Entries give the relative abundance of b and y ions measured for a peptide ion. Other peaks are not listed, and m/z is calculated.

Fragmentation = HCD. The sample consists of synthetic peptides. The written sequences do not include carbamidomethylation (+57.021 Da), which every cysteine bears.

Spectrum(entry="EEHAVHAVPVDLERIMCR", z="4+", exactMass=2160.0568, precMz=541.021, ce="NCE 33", mz=[175.119, 352.162, 368.191, 387.680, 396.151, 430.222, 437.214, 466.190, 467.188, 489.255, 532.610, 546.768, 566.257, 579.274, 589.312, 596.302, 634.998, 644.829, 694.363, 703.316, 729.881, 774.353, 798.411, 847.945, 848.444, 873.421], int=[5, 18, 3, 13, 2, 12, 3, 1, 3, 17, 3, 10, 4, 1, 1, 11, 3, 100, 10, 3, 11, 5, 2, 2, 2, 2], assignment=["y1", "b6++", "y5++", "b7++", "b3", "y10+++", "b8++", "y3", "b4", "y7++", "y13+++", "y8++", "b5", "y4", "y15+++", "y9++", "y16+++", "y10++", "y11++", "b6", "y12++", "b7", "y13++", "y14++", "b15++", "b8"])

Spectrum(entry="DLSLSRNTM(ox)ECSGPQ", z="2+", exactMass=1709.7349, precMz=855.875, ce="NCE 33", mz=[147.076, 229.118, 244.129, 301.151, 316.150, 388.183, 548.213, 672.367, 786.410, 887.458, 1034.494, 1163.536, 1323.567, 1467.620], int=[29, 7, 100, 23, 5, 7, 2, 4, 4, 3, 3, 6, 2, 4], assignment=["y1", "b2", "y2", "y3", "b3", "y4", "y5", "b6", "b7", "b8", "b9", "b10", "b11", "b13"])

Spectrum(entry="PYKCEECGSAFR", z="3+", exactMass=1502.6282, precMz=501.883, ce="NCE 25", mz=[175.119, 240.632, 261.123, 322.187, 339.649, 349.158, 389.218, 393.224, 404.171, 413.679, 480.257, 484.186, 512.697, 537.278, 556.213, 558.216, 591.731, 622.263, 678.292, 697.309, 703.795, 807.334, 826.351, 955.394, 1115.424], int=[5, 2, 7, 5, 4, 13, 2, 11, 20, 2, 17, 22, 4, 59, 3, 5, 3, 62, 3, 36, 100, 5, 7, 4, 11], assignment=["y1", "y4++", "b2", "y2", "b5++", "y6++", "b3", "y3", "b6++", "y7++", "y4", "b7++", "b8++", "y5", "b9++", "y9++", "b10++", "y10++", "b5", "y6", "y11++", "b6", "y7", "y8", "y9"])

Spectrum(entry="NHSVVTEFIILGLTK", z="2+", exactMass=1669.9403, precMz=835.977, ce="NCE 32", mz=[147.113, 248.160, 252.109, 339.141, 361.245, 418.266, 438.210, 457.722, 514.264, 531.350, 537.278, 570.806, 638.326, 644.434, 757.518, 767.368, 778.956, 904.587, 914.437, 1027.521, 1033.629, 1134.677, 1140.605, 1233.745, 1253.689, 1310.710, 1332.814, 1419.846], int=[9, 17, 100, 25, 7, 28, 14, 3, 9, 25, 15, 6, 2, 13, 3, 6, 13, 9, 13, 16, 10, 31, 6, 35, 2, 5, 22, 42], assignment=["y1", "y2", "b2", "b3", "y3", "y4", "b4", "b8++", "b9++", "y5", "b5", "b10++", "b6", "y6", "y7", "b7", "y14++", "y8", "b8", "b9", "y9", "y10", "b10", "y11", "b11", "b12", "y12", "y13"])

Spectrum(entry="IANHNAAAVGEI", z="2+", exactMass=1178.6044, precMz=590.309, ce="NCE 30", mz=[132.102, 261.145, 318.166, 346.677, 382.196, 417.234, 431.730, 460.241, 550.273, 621.310, 692.347, 763.385, 862.453, 919.474, 1048.517], int=[40, 8, 18, 5, 14, 9, 5, 13, 9, 18, 28, 100, 71, 35, 30], assignment=["y1", "y2", "y3", "b7++", "b8++", "y4", "b9++", "b10++", "b5", "b6", "b7", "b8", "b9", "b10", "b11"])

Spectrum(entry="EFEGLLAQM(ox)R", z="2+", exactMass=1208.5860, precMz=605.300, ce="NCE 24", mz=[175.119, 277.118, 317.671, 322.154, 374.213, 402.723, 406.161, 450.213, 463.182, 467.245, 521.250, 540.779, 576.266, 634.334, 689.350, 747.418, 760.388, 804.440, 888.446, 933.482], int=[5, 19, 3, 10, 3, 4, 7, 33, 5, 9, 94, 4, 13, 100, 7, 11, 3, 52, 1, 34], assignment=["y1", "b2", "y5++", "y2", "y6++", "y7++", "b3", "y3", "b4", "y8++", "y4", "y9++", "b5", "y5", "b6", "y6", "b7", "y7", "b8", "y8"])

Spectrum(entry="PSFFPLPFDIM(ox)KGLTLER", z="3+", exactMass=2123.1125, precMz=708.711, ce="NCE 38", mz=[175.119, 185.092, 304.162, 332.160, 417.246, 479.229, 482.268, 518.293, 538.810, 576.282, 596.324, 631.377, 669.858, 688.399, 718.384, 774.926, 816.494, 963.529, 1048.514, 1076.613, 1191.640, 1338.709, 1435.761, 1436.728], int=[59, 80, 10, 67, 16, 19, 9, 19, 6, 8, 18, 16, 15, 88, 100, 10, 61, 21, 5, 20, 15, 10, 24, 10], assignment=["y1", "b2", "y2", "b3", "y3", "b4", "y8++", "y4", "y9++", "b5", "y10++", "y5", "y11++", "y6", "y12++", "y13++", "y7", "y8", "b9", "y9", "y10", "y11", "y12", "b12"])

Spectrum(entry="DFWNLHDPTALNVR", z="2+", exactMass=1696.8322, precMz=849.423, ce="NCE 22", mz=[175.119, 274.187, 388.230, 449.182, 501.314, 511.773, 563.225, 568.315, 572.352, 625.336, 673.399, 676.309, 712.833, 718.376, 770.452, 791.910, 813.368, 885.479, 928.395, 1022.538, 1135.622, 1197.532, 1249.665, 1310.616, 1523.728], int=[10, 3, 8, 12, 5, 10, 20, 5, 3, 21, 2, 30, 3, 29, 100, 45, 33, 51, 56, 71, 10, 2, 5, 5, 4], assignment=["y1", "y2", "y3", "b3", "y4", "y9++", "b4", "y10++", "y5", "y11++", "y6", "b5", "b12++", "y12++", "y7", "y13++", "b6", "y8", "b7", "y9", "y10", "b10", "y11", "b11", "b13"])

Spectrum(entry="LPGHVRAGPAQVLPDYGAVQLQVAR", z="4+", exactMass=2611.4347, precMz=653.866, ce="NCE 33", mz=[175.119, 211.144, 246.156, 268.166, 293.687, 345.224, 357.716, 362.205, 394.730, 395.228, 405.224, 407.251, 432.923, 465.274, 473.283, 478.775, 504.293, 542.804, 576.978, 586.367, 592.338, 648.880, 658.852, 697.407, 714.426, 754.920, 788.453, 813.494, 836.452, 864.963, 884.531, 900.481, 941.553, 950.015, 956.542, 1014.045, 1070.587, 1084.601, 1104.616, 1183.669, 1219.643, 1296.754, 1316.696], int=[19, 4, 16, 2, 2, 20, 2, 2, 1, 2, 2, 4, 1, 2, 48, 3, 3, 55, 2, 76, 91, 70, 3, 23, 100, 53, 2, 33, 7, 37, 10, 34, 16, 4, 3, 3, 2, 6, 4, 13, 1, 26, 3], assignment=["y1", "b2", "y2", "b3", "y5++", "y3", "y6++", "b11+++", "b8++", "b12+++", "b4", "y7++", "b13+++", "b14+++", "y4", "b10++", "b5", "b11++", "b17+++", "y5", "b12++", "b13++", "y12++", "b14++", "y6", "b15++", "b8", "y7", "b16++", "b17++", "y8", "b18++", "y9", "b19++", "b10", "b20++", "b21++", "b11", "y10", "b12", "y11", "b13", "y12"])

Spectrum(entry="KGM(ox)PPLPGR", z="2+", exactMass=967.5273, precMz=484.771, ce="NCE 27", mz=[175.119, 186.124, 270.169, 318.695, 329.193, 333.159, 392.213, 430.212, 539.330, 636.383, 640.349, 783.418, 794.423, 840.440], int=[8, 4, 4, 14, 11, 29, 9, 3, 15, 100, 7, 4, 3, 38], assignment=["y1", "b2", "y5++", "y6++", "y3", "b3", "y7++", "b4", "y5", "y6", "b6", "y7", "b8", "y8"])

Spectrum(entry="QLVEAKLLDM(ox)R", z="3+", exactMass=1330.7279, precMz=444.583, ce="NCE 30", mz=[175.119, 242.150, 275.636, 322.154, 332.178, 341.218, 396.226, 431.744, 437.181, 496.266, 545.800, 550.265, 602.342, 663.349, 791.444, 862.482, 991.524], int=[13, 10, 2, 100, 6, 4, 23, 51, 45, 48, 43, 74, 6, 71, 10, 9, 4], assignment=["y1", "b2", "y4++", "y2", "y5++", "b3", "y6++", "y7++", "y3", "y8++", "y9++", "y4", "y10++", "y5", "y6", "y7", "y8"])